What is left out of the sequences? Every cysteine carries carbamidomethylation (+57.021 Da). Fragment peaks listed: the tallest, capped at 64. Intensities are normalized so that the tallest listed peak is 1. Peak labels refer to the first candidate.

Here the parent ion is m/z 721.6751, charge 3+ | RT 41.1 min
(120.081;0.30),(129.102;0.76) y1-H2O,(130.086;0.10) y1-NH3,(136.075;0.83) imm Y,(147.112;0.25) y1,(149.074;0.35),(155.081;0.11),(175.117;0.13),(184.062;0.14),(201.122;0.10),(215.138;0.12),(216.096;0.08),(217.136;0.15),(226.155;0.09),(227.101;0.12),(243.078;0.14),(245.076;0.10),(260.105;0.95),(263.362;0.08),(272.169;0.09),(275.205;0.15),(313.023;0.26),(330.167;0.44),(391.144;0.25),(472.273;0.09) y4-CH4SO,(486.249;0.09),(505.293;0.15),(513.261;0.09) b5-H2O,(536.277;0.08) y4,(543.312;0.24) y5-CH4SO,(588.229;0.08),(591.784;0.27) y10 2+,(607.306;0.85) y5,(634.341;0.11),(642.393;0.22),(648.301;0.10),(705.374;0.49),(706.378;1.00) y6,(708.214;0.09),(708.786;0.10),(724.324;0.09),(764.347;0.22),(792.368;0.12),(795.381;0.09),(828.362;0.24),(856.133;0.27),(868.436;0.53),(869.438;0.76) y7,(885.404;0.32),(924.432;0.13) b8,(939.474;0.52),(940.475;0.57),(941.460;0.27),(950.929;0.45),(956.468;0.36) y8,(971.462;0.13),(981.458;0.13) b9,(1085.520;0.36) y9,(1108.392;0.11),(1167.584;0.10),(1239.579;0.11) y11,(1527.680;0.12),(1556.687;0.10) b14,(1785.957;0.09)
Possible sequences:
  VKDSTEYTGPESYVAEM[Oxidation]IK	almost certain
Molecular formula: C94H147N21O35S | Theoretical neutral mass: 2162.0089 Da | Bonds covered: 9 of 18 | From protein: Inositol 1,4,5-trisphosphate-gated calcium channel ITPR1 (ITPR1, Q14643) | Organism: Homo sapiens | Neutral mass: 2162.003 Da | Residues the ladder does not order: V1-T8, E16-I18

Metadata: The sample derives from Homo sapiens. The proteins underwent trypsin digestion. Dissociation method: HCD.